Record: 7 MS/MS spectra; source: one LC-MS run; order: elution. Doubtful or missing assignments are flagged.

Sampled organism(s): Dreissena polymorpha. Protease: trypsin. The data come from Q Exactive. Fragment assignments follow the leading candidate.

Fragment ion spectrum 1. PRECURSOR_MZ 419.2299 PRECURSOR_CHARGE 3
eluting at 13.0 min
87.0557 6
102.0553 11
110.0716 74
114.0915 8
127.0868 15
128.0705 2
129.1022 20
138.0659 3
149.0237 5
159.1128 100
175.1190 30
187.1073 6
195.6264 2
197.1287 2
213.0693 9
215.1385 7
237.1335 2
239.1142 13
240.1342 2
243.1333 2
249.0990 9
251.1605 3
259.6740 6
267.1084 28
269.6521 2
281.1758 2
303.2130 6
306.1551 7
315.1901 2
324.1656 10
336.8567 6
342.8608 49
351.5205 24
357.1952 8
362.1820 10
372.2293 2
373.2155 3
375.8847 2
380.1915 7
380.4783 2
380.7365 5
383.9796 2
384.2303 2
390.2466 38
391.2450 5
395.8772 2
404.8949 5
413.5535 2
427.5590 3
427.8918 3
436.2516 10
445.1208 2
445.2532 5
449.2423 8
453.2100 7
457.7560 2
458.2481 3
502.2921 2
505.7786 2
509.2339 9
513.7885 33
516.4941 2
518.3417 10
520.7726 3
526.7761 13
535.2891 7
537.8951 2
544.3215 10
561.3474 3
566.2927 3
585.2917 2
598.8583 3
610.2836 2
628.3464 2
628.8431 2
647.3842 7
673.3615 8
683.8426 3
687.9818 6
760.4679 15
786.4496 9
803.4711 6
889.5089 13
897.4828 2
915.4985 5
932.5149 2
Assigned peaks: y1 175.1190, y2 303.2130, y3 390.2466, y3^2 195.6264, y4 561.3474, y4^2 281.1758, y6 803.4711, y7 932.5149, y8^2 535.2891, y8^3 357.1952, b2 187.1073, b3 324.1656, b4 453.2100, b5 566.2927, y3-NH3 373.2155, y4-NH3 544.3215, y5-NH3 673.3615, y6-NH3 786.4496, y7-NH3 915.4985, y7-H2O^2 457.7560, y7-NH3^2 458.2481, y8-NH3^2 526.7761, b3-H2O 306.1551, a2 159.1128, p-NH3^3 413.5535, int EL-CO 215.1385, int VH 237.1335, int HE-CO 239.1142, int EL 243.1333, int HE-H2O 249.0990, int HE 267.1084, int HEL-H2O 362.1820, int HEL 380.1915, int HELE 509.2339, imm. E 102.0553, imm. H 110.0716
Ranked matches:
* SVHELEK[Carbamyl]SKR - fairly high, 85%

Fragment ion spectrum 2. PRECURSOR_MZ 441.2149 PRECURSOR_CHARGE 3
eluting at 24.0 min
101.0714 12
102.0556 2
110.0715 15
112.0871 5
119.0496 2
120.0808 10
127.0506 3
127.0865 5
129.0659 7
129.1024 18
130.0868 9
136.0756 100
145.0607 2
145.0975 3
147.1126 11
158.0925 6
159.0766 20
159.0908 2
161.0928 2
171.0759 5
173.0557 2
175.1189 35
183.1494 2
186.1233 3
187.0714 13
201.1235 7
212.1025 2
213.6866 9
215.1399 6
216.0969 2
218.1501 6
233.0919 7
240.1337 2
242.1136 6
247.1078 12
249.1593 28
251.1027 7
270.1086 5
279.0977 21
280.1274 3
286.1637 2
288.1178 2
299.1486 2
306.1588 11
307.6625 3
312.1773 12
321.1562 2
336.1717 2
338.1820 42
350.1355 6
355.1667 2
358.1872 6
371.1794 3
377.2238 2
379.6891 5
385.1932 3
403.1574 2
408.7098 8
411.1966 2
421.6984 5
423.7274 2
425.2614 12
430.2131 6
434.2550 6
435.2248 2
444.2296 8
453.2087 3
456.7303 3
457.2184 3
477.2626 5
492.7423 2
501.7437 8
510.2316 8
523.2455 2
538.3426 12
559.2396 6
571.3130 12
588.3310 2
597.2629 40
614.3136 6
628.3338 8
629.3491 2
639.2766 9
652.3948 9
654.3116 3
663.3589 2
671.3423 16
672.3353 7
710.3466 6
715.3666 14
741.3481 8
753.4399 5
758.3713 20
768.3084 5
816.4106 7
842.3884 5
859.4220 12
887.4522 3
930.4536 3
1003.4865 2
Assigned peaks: y1 175.1189, y2 306.1588, y3 477.2626, y4 614.3136, y4^2 307.6625, y5 671.3423, y5^2 336.1717, y6 758.3713, y6^2 379.6891, y7 859.4220, y7^2 430.2131, y8 930.4536, y9^2 523.2455, y1-NH3 158.0925, y4-NH3^2 299.1486, y5-NH3 654.3116, y6-NH3 741.3481, y6-NH3^2 371.1794, y7-NH3 842.3884, y7-NH3^2 421.6984, y8-H2O^2 456.7303, y8-NH3^2 457.2184, a2 249.1593, int DAT-H2O 270.1086, int DAT 288.1178, int YDA 350.1355, imm. H 110.0715, imm. R-NH3 112.0871, imm. Y 136.0756
Ranked matches:
* IYDATSGHK[Carbamyl]MR - fairly high, 85%

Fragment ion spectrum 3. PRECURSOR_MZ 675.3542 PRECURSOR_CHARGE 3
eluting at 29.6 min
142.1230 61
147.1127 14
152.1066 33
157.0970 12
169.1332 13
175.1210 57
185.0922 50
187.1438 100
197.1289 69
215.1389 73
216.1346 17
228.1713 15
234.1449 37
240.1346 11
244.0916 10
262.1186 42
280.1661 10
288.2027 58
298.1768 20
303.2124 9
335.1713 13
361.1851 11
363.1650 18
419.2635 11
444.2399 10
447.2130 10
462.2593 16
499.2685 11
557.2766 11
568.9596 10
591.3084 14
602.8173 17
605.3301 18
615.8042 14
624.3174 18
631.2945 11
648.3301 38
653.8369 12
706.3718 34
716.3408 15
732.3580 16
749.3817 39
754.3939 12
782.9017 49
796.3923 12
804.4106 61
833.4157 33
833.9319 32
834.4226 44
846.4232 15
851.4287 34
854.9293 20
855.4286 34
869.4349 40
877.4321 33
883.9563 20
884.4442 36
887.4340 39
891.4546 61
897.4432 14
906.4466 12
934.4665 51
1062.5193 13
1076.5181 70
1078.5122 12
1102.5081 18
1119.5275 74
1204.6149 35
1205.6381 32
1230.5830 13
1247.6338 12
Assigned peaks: y1 147.1127, y2 234.1449, y4 462.2593, y5 591.3084, y6 648.3301, y7 749.3817, y9 877.4321, y10 934.4665, y11 1062.5193, y12 1119.5275, y13 1247.6338, y13^2 624.3174, y17^2 804.4106, y18^2 854.9293, b2 215.1389, b13 1204.6149, b13^2 602.8173, y2-H2O 216.1346, y6-NH3 631.2945, y7-NH3 732.3580, y12-NH3 1102.5081, y13-NH3 1230.5830, y13-NH3^2 615.8042, y18-NH3^2 846.4232, b2-H2O 197.1289, b3-H2O 298.1768, b19-NH3^2 887.4340, a2 187.1438, int VK 228.1713, int GEG 244.0916, int GGF 262.1186, int GGFV 361.1851, int TGGF 363.1650, y18^2 isotope 855.4286
Ranked matches:
* LTTTGGFVKGQGGATGEGK[Carbamyl]SK - fairly high, 90%

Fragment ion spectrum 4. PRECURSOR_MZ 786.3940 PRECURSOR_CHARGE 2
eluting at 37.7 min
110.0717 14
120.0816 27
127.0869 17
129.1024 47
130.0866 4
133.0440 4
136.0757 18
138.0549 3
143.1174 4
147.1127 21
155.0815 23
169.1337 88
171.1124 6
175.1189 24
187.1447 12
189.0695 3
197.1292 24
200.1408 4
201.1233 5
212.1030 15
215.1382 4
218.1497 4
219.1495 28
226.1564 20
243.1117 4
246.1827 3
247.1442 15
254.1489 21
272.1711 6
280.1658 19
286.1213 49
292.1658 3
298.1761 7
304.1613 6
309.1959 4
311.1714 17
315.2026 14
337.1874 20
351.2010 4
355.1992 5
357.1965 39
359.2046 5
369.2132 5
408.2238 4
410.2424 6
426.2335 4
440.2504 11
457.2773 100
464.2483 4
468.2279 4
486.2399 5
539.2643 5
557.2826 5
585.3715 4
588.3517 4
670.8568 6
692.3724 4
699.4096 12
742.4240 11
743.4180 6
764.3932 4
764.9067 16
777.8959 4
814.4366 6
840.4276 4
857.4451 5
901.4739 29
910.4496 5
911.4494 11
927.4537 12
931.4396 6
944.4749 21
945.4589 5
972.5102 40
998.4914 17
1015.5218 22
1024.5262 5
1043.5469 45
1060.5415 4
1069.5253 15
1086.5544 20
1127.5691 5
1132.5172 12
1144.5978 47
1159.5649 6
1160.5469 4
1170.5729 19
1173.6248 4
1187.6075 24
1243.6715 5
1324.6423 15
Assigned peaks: y1 147.1127, y2 246.1827, y4 457.2773, y6 742.4240, y7 857.4451, y8 944.4749, y9 1015.5218, y10 1086.5544, y11 1187.6075, y13^2 692.3724, b2 189.0695, b3 286.1213, b5 486.2399, b6 557.2826, y1-H2O 129.1024, y1-NH3 130.0866, y4-NH3 440.2504, y7-NH3 840.4276, y8-NH3 927.4537, y9-NH3 998.4914, y10-NH3 1069.5253, y11-NH3 1170.5729, b5-H2O 468.2279, b6-H2O 539.2643, p-NH3^2 777.8959, int GPV 254.1489, int PVT-H2O 280.1658, int PVT 298.1761, int PNV 311.1714, int GPVT 355.1992, int PVTA 369.2132
Ranked matches:
* MGPVTAASDNK[Carbamyl]PNVK - medium, 80%

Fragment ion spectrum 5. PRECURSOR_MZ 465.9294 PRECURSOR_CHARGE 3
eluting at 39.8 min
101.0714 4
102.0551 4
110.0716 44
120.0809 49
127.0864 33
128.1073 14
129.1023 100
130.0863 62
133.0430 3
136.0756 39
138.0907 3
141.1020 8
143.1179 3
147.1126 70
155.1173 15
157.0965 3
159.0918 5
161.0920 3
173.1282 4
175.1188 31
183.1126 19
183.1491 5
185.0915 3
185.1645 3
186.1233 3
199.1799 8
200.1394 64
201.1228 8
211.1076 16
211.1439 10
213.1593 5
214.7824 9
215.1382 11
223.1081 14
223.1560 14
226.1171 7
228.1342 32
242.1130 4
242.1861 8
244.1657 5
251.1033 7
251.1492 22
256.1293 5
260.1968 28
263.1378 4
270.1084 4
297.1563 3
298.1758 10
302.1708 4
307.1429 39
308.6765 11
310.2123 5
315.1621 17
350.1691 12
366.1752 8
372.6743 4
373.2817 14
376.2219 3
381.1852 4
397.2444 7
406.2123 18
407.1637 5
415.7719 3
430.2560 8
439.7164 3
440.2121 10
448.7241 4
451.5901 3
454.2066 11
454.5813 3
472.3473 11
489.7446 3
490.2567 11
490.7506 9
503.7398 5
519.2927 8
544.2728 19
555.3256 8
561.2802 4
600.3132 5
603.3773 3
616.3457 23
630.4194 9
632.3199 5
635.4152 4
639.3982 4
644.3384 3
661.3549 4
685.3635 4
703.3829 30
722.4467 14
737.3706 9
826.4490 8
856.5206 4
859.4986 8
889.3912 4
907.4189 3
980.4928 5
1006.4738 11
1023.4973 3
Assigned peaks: y1 147.1126, y2 260.1968, y3 373.2817, y4 472.3473, y5 635.4152, y6 722.4467, y7 859.4986, y7^2 430.2560, y9^2 555.3256, b6^2 381.1852, b8 1023.4973, y1-H2O 129.1023, y1-NH3 130.0863, y2-H2O 242.1861, b2-NH3 270.1084, b3-NH3 407.1637, b6-NH3^2 372.6743, b7-NH3 907.4189, b7-NH3^2 454.2066, b8-NH3 1006.4738, b8-NH3^2 503.7398, int SYV 350.1691, int YVI 376.2219, imm. H 110.0716, imm. Y 136.0756
Ranked matches:
* DK[Carbamyl]HLHSYVILK - fairly high, 90%

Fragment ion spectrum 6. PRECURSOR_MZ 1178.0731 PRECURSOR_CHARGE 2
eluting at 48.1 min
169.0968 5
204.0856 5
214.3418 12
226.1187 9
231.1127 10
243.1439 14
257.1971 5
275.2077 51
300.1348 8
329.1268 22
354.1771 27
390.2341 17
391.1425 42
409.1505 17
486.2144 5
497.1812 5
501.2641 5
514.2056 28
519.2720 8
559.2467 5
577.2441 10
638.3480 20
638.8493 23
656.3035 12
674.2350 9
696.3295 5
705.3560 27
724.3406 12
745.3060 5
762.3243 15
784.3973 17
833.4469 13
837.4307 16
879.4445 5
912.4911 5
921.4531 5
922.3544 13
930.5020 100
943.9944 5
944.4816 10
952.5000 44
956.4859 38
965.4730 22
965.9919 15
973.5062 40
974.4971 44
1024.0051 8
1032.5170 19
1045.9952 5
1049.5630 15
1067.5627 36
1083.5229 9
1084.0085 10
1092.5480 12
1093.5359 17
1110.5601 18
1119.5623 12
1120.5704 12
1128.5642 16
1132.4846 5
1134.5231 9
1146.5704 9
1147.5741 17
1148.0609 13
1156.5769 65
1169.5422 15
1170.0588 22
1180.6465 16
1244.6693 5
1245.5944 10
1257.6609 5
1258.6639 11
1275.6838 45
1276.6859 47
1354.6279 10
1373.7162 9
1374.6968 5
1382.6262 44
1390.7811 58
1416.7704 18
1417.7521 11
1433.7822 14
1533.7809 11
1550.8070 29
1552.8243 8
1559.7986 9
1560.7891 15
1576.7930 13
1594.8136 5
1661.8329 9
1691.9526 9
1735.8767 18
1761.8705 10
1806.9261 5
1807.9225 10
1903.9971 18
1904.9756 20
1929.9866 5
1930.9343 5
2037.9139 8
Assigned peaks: none
Ranked matches: unknown

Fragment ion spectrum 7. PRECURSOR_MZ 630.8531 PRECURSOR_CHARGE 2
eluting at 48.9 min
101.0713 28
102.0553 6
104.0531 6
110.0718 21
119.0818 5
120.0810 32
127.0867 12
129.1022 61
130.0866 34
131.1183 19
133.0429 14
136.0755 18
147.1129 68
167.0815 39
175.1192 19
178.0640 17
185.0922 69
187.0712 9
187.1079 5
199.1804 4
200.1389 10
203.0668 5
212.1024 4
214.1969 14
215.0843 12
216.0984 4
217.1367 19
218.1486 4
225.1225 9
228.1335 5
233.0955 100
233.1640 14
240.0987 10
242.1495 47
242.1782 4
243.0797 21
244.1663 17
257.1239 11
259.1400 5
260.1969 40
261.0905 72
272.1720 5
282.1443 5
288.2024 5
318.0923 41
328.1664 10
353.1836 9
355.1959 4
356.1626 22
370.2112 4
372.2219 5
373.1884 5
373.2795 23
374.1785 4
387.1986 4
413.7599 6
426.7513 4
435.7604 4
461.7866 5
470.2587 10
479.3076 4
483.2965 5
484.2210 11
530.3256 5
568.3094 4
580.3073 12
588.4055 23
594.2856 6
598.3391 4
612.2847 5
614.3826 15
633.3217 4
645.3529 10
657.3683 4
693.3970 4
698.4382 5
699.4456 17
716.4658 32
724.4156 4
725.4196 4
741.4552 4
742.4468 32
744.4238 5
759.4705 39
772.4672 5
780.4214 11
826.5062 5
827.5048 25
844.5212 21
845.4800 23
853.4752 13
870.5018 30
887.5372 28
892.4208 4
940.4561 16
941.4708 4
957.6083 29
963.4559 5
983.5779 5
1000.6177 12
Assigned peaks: y1 147.1129, y2 260.1969, y3 373.2795, y6 759.4705, y7 887.5372, y8 1000.6177, b2 261.0905, b3 374.1785, y1-H2O 129.1022, y1-NH3 130.0866, y5-NH3 614.3826, y6-H2O 741.4552, y6-NH3 742.4468, y7-NH3 870.5018, y7-NH3^2 435.7604, y8-NH3 983.5779, b2-H2O 243.0797, b3-H2O 356.1626, b4-H2O 484.2210, b5-H2O 612.2847, a1 102.0553, a2 233.0955, int LQQ 370.2112, int SK[Carbamyl]I 372.2219, int MLQ 373.1884, int QSK[Carbamyl] 387.1986, imm. Q 101.0713, imm. M 104.0531
Ranked matches:
* EMLQQSK[Carbamyl]ILK - fairly high, 90%